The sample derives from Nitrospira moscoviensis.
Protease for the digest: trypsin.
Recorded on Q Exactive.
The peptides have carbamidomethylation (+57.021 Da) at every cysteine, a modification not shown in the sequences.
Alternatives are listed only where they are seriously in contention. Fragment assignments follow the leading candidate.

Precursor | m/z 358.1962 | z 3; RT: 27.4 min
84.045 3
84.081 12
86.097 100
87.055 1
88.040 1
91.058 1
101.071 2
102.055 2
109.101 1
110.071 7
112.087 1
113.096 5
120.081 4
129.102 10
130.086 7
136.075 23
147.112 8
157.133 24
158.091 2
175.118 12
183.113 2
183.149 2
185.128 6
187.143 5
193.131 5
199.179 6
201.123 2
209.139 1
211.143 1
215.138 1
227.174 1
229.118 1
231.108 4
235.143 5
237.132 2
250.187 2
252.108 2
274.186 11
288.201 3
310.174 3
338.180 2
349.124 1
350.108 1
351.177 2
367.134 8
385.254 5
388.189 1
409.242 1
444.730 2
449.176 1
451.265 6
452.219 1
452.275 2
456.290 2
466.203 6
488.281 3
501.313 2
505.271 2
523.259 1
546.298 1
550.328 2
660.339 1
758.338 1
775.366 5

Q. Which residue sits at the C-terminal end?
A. K = lysine.

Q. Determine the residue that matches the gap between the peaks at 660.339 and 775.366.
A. The spacing of 115.027 matches aspartate (D), whose residue mass is 115.027.

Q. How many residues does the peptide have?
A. Number of residues: 9.

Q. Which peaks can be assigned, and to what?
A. 147.11 [y1 +K], 310.17 [y2 +Y], 409.24 [y3 +V], 546.30 [y4 +H], 660.34 [y5 +N], 775.37 [y6 +D], 388.19 [y6^2], 444.73 [y7^2 +L], 185.13 [b2 +LA], 129.10 [y1-H2O], 130.09 [y1-NH3], 758.34 [y6-NH3], 157.13 [a2], 201.12 [internal-LD-CO], 209.14 [internal-HV-CO], 229.12 [internal-LD], 237.13 [internal-HV], 252.11 [internal-NH], 351.18 [internal-NHV], 367.13 [internal-DNH], 466.20 [internal-DNHV], 84.08 [Imm-K-NH3], 86.10 [Imm-L/I], 87.06 [Imm-N], 88.04 [Imm-D], 110.07 [Imm-H], 136.08 [Imm-Y]

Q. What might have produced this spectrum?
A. LALDNHVYK (99%)